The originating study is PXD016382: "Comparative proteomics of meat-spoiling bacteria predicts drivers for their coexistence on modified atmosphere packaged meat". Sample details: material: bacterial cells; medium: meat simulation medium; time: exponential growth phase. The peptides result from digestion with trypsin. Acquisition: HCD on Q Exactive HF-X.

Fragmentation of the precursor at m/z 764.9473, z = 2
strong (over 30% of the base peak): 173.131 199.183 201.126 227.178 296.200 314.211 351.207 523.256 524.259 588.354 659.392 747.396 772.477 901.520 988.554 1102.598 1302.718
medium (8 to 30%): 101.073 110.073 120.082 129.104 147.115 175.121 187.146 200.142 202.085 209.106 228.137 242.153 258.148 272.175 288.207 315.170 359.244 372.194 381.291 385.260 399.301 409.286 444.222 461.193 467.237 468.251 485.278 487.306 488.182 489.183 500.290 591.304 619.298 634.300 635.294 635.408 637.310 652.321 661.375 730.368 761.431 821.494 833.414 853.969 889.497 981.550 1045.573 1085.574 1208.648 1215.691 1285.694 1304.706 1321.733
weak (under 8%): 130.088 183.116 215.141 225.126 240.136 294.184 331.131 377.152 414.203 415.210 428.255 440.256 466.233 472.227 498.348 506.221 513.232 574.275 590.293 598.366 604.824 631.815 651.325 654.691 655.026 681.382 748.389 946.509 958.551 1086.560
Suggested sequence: LLSINSELATQALR
Conf.: very strong, 99%
Modifications: none
Precursor mass error: +11.8 ppm
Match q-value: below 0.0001
Observed mass: 1527.880 Da
Residues whose order the peaks leave open: none
Annotated peaks: imm(Q) at 101.073 | int. LS-CO at 173.131 | y_1 at 175.121 | int. LS-H2O at 183.116 | a_2 at 199.183 | int. IN-CO at 200.142 | int. LS at 201.126 | int. NS at 202.085 | b_2 at 227.178 | int. IN at 228.137 | y_2 at 288.207 | b_3-H2O at 296.200 | b_3 at 314.211 | int. SIN at 315.170 | int. NSE at 331.131 | y_3 at 359.244 | int. ATQA at 372.194 | b_4-H2O at 409.286 | int. LSIN at 428.255 | y_4 at 487.306 | y_5 at 588.354 | y_6 at 659.392 | y_7 at 772.477 | y_8 at 901.520 | y_9 at 988.554 | y_10-NH3 at 1085.574 | y_10 at 1102.598 | y_11 at 1215.691 | y_12-NH3 at 1285.694 | y_12 at 1302.718